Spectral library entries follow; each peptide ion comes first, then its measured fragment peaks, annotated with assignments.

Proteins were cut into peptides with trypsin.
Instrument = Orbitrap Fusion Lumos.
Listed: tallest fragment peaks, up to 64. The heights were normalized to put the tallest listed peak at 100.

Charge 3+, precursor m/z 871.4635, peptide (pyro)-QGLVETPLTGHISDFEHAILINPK
183.15	13	?
185.16	17	?
201.12	10	?
211.14	9	?
213.09	14	?
213.16	20	?
226.15	10	y2-H2O
229.12	18	?
244.17	60	y2
249.12	8	?
254.15	13	a3
274.12	8	?
282.14	14	b3
312.19	8	int(TPL)
330.16	8	int(VET)
341.18	16	y3-NH3
353.22	74	a4
358.21	36	y3
381.21	39	b4
395.26	16	?
456.19	9	?
471.29	10	y4
478.27	13	?
506.27	22	int(PLTGH)
510.26	10	b5
584.37	17	y5
611.30	16	b6
619.35	10	int(PLTGHI)
668.33	12	?
687.28	15	?
697.46	21	y6
768.49	22	y7
782.36	10	?
800.35	28	?
821.41	11	?
905.55	8	y8
913.44	29	?
923.42	8	?
994.44	8	?
1026.52	21	?
1039.51	9	?
1052.55	8	?
1097.52	35	?
1107.54	8	?
1180.58	8	?
1181.62	8	?
1198.58	9	?
1208.57	9	?
1234.58	60	?
1277.62	15	?
1283.61	12	?
1305.61	100	?
1383.72	32	y12
1406.67	23	?
1418.70	49	?
1420.68	8	?
1496.80	11	y13
1531.78	33	?
1633.85	15	y14
1690.87	8	y15
1759.92	8	?
1791.93	16	y16
2002.06	37	y18
2045.01	13	?
Certainty: 99%

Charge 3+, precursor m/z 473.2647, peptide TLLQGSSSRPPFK
129.10	5	y1-H2O
130.09	4	y1-NH3
131.12	10	?
142.12	2	?
147.11	7	y1
169.13	2	?
173.13	6	?
175.12	3	?
186.09	2	int(QG)
187.14	81	a2
197.13	2	b2-H2O
199.18	5	?
201.12	3	?
208.10	2	?
215.14	21	b2
225.12	6	?
233.13	4	?
242.15	9	int(LQ)
285.23	4	?
299.17	2	int(LQG)
343.21	6	?
360.19	3	?
387.20	5	?
391.23	3	y3
475.23	7	?
488.29	14	y4
527.77	2	?
536.78	18	y10-H2O^2
572.28	2	?
586.26	12	?
603.30	2	?
633.36	3	?
644.39	3	y5
647.32	8	?
653.37	2	?
683.32	2	?
686.35	4	?
716.37	3	?
718.37	3	?
731.42	9	y6
746.44	7	?
777.39	2	?
788.41	4	?
809.41	2	?
816.40	5	?
818.45	19	y7
834.41	8	?
899.43	5	?
905.48	20	y8
916.47	2	?
926.46	2	?
927.43	7	?
944.48	4	?
945.47	8	?
962.51	100	y9
1037.52	2	?
1055.52	8	?
1057.53	2	?
1073.54	65	y10-NH3
1090.56	19	y10
1151.59	2	?
1168.61	9	?
1203.65	9	y11
1416.20	9	?
Certainty: 99%

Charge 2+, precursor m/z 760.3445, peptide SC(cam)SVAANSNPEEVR
129.10	6	?
147.11	4	?
157.06	4	?
158.09	3	y1-NH3
175.12	17	y1
187.11	4	int(SV)
201.12	4	?
213.03	5	?
215.14	3	?
220.07	5	a2
226.08	16	?
228.13	4	?
240.13	4	int(SVA-H2O)
243.13	12	?
244.09	18	?
248.07	17	b2
248.16	5	?
258.14	7	int(SVA)
261.15	5	?
274.19	15	y2
276.16	8	?
288.20	3	?
317.09	28	b3-H2O
329.13	3	?
335.10	14	b3
356.15	7	int(PEE)
372.18	6	?
387.18	3	?
400.18	6	?
403.21	7	?
416.16	9	b4-H2O
418.27	7	?
455.21	5	int(PEEV)
485.27	8	?
501.22	6	?
513.26	3	?
518.28	6	?
528.31	4	?
529.30	6	?
532.28	3	?
546.32	10	?
569.29	3	?
612.30	11	y5-NH3
614.31	4	?
629.32	32	y5
631.37	3	?
661.35	4	?
726.34	6	y6-NH3
742.40	18	?
743.37	22	y6
809.40	3	?
830.40	24	y7
865.37	3	?
927.42	7	y8-NH3
944.44	46	y8
998.45	9	y9-NH3
1015.47	70	y9
1038.40	3	?
1068.49	3	y10-H2O
1069.49	12	y10-NH3
1086.51	100	y10
1185.58	23	y11
1255.58	4	y12-NH3
1272.61	40	y12
Certainty: 99%

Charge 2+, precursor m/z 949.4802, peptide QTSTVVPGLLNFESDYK
155.08	4	int(PG)
185.09	6	?
212.10	8	b2-H2O
213.09	5	b2-NH3
228.13	8	int(LN)
230.11	10	b2
254.11	3	?
268.17	13	int(PGL)
270.14	6	?
272.12	6	?
274.19	4	?
299.13	4	b3-H2O
310.18	12	y2
329.18	3	?
353.25	5	?
355.16	3	?
364.16	4	?
365.15	19	?
367.21	4	?
371.19	8	?
381.25	8	int(PGLL)
382.17	11	?
383.16	24	?
400.18	15	b4-H2O
401.17	7	b4-NH3
403.23	4	?
418.20	4	b4
436.22	3	?
450.27	6	?
454.23	7	?
471.26	4	?
472.24	4	?
478.27	11	?
481.24	10	?
482.23	12	?
489.27	4	a5
495.29	8	int(PGLLN)
499.25	16	b5-H2O
512.24	11	y4
517.26	4	b5
580.31	3	?
597.34	3	?
598.32	6	b6-H2O
614.36	4	?
625.33	4	?
641.28	6	y5
642.36	8	int(PGLLNF)
754.38	4	?
771.40	9	?
788.35	16	y6
885.36	4	y7-NH3
902.39	18	y7
955.45	3	?
973.46	27	?
1015.47	12	y8
1072.53	4	?
1128.56	4	y9
1136.53	5	?
1185.58	12	y10
1254.58	5	?
1264.62	5	y11-H2O
1265.61	10	y11-NH3
1282.63	100	y11
1381.70	13	y12
Certainty: 99%

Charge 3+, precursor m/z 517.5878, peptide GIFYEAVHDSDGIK
130.09	9	y1-NH3
136.08	28	immonium Y
143.12	82	a2
147.11	17	y1
171.11	16	b2
171.15	17	?
175.12	9	?
185.17	9	?
199.14	18	?
233.13	21	?
254.16	7	?
261.12	11	?
265.12	9	int(YE-CO)
283.14	50	int(FY-CO)
293.11	14	int(YE)
311.14	19	int(FY)
317.22	15	y3
333.19	6	?
364.15	15	int(YEA)
385.26	10	?
440.18	12	int(FYE)
455.15	10	int(HDSD)
491.31	9	?
500.28	8	?
511.22	7	int(FYEA)
519.29	31	?
522.30	7	?
541.35	6	?
543.34	6	?
546.29	12	?
598.30	12	?
625.26	16	?
634.31	26	y6
646.39	6	?
661.32	22	?
767.39	7	?
768.41	23	?
771.36	100	y7
774.40	47	?
793.46	9	?
795.37	6	?
811.32	7	?
815.41	13	?
839.45	24	?
840.45	41	?
870.43	40	y8
924.42	8	?
937.47	47	?
941.47	59	y9
949.45	6	?
974.39	9	?
1010.56	17	?
1052.51	37	y10-H2O
1064.44	7	?
1070.52	70	y10
1080.55	9	?
1121.46	10	?
1138.62	42	?
1233.58	51	y11
1234.56	8	?
1251.70	13	?
1333.71	53	?
1350.77	10	?
1380.65	21	y12
Certainty: 99%

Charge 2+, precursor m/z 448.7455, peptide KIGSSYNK
101.11	5	a1
104.05	9	?
110.07	12	?
129.10	100	y1-H2O
130.09	12	y1-NH3
136.08	16	immonium Y
147.11	16	y1
167.06	6	?
175.12	11	?
197.16	17	?
214.08	4	?
217.14	21	?
223.11	3	?
224.18	4	b2-H2O
226.12	11	?
237.13	3	?
244.13	6	y2-NH3
244.17	12	?
261.16	19	y2
272.17	3	?
299.13	3	?
319.17	3	?
331.16	4	?
337.10	4	?
340.20	4	?
343.22	6	?
349.15	3	?
361.03	23	?
363.02	19	?
367.16	3	?
373.22	4	?
377.15	4	?
396.68	7	?
424.22	6	y3
429.16	10	?
430.21	5	?
443.26	3	?
451.30	4	?
453.07	4	?
511.25	5	y4
546.29	6	?
578.27	11	?
588.26	5	?
598.28	3	y5
608.35	3	?
636.33	4	b6
637.29	6	y6-H2O
638.28	6	?
655.30	62	y6
673.38	16	?
680.39	8	?
689.31	3	?
719.05	8	?
719.30	28	?
723.05	34	?
733.34	3	b7-NH3
750.38	4	b7
751.36	9	y7-NH3
768.39	37	y7
778.37	4	?
866.42	6	?
879.44	14	?
896.47	19	?
1085.65	6	?
Certainty: 99%